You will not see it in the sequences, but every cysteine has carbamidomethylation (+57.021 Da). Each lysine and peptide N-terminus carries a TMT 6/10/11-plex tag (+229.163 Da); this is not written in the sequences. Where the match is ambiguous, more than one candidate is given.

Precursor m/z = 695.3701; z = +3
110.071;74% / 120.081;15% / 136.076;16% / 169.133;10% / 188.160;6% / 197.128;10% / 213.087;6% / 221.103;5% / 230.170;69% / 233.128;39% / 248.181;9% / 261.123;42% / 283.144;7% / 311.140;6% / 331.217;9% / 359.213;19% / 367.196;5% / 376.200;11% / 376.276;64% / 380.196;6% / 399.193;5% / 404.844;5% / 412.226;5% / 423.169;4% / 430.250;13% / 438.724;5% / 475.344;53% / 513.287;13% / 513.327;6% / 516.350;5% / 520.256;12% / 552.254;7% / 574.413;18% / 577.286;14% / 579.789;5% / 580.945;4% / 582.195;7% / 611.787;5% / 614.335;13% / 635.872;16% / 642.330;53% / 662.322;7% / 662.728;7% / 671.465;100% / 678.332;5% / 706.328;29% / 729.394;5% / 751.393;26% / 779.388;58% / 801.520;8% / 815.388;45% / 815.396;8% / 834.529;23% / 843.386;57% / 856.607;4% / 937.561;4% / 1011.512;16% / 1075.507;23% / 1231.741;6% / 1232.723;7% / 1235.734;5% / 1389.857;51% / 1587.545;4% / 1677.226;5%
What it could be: {"EAM[Oxidation]EHPYFYPVVK": 0.99}
Precursor error: +1.5 ppm
Bonds covered: 11 of 12
Source protein: Casein kinase II subunit alpha' (CSNK2A2, P19784)
Residues: 318-330
Protein's organism: Homo sapiens
Precursor neutral mass: 2083.088 Da
Residues the ladder does not order: P6-Y7
Annotation:
- 671.465: y4
- 110.071: Imm-H
- 230.170: whole tag
- 376.276: y1
- 779.388: b5-CH4SO
- 843.386: b5
- 475.344: y2
- 642.330: b4-CH4SO
- 261.123: int PY
- 233.128: int PY-CO
- 706.328: b4
- 834.529: y5
- 359.213: b1
- 574.413: y3
- 136.076: Imm-Y
- 120.081: Imm-F
- 577.286: b3
- 430.250: b2
- 513.287: b3-CH4SO
- 197.128: int PV
- 169.133: int PV-CO
- 331.217: a1
- 815.396: a5
- 552.254: b7^2
- 283.144: int YF-CO
- 311.140: int YF
- 678.332: a4

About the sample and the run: The specimen is from Homo sapiens. Sample conditions: material: secretome (cell culture supernatant). The digest was prepared with trypsin. MS/MS acquired on Q Exactive.